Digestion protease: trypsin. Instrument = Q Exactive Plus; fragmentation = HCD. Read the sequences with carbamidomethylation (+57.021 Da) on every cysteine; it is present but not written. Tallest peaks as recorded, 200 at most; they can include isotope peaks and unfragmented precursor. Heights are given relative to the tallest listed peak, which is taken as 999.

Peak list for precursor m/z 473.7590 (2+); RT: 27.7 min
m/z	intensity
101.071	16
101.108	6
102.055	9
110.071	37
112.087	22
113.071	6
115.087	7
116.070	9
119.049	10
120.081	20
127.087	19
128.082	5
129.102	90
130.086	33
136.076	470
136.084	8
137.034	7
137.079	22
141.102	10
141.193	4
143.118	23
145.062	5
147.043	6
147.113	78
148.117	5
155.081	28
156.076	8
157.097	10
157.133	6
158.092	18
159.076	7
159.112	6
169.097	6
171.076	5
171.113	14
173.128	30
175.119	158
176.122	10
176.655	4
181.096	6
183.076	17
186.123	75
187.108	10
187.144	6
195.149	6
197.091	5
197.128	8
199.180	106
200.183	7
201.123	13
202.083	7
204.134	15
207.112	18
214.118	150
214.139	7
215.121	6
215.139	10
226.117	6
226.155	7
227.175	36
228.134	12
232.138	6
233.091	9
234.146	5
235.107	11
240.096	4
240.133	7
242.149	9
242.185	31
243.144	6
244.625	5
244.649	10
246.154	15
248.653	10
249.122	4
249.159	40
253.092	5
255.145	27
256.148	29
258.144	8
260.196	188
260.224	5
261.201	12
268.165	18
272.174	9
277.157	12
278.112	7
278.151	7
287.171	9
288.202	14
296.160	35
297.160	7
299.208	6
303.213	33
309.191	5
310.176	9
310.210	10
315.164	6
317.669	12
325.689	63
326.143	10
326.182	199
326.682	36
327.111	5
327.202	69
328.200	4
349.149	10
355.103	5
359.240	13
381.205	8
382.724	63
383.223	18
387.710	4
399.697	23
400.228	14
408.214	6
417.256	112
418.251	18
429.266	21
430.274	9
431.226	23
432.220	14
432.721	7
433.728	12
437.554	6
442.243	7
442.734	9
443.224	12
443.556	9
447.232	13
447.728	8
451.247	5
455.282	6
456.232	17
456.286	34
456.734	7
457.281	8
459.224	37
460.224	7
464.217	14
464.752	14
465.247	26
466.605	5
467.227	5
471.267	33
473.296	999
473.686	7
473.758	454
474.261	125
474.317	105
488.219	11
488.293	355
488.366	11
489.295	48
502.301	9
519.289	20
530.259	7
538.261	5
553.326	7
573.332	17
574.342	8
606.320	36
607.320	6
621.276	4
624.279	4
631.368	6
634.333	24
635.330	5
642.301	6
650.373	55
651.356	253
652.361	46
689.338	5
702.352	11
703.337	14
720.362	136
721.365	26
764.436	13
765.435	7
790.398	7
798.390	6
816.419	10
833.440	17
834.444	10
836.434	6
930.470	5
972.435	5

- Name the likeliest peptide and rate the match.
  (pyro)-QALYANKR
Match confidence: high, 99%

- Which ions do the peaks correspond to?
  101.07 imm. Q
101.11 imm. K
112.09 imm. R-NH3
136.08 imm. Y
137.08 imm. Y iso1
155.08 a(2)
158.09 y(1)-NH3
175.12 y(1)
176.12 y(1) iso1
183.08 b(2)
207.11 internal YA-CO
235.11 internal YA
243.14 internal NK
244.65 y(4)++
268.17 a(3)
278.15 b(3)-H2O
296.16 b(3)
303.21 y(2)
317.67 y(5)-NH3++
326.18 y(5)++
326.68 y(5)++ iso1
349.15 internal YAN
382.72 y(6)++
383.22 y(6)++ iso1
400.23 y(3)-NH3
417.26 y(3)
431.23 a(4)
459.22 b(4)
460.22 b(4) iso1
464.75 precursor-H2O++
465.25 precursor-NH3++
471.27 y(4)-NH3
473.76 precursor++
474.26 precursor++ iso1
488.29 y(4)
489.30 y(4) iso1
530.26 b(5)
634.33 y(5)-NH3
651.36 y(5)
652.36 y(5) iso1
764.44 y(6)
765.44 y(6) iso1

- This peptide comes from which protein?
  Glucose-6-phosphate isomerase (Mp_7g05790, A0AAF6BWJ8), residues 501 to 508 (other genes whose proteins hold it: 1).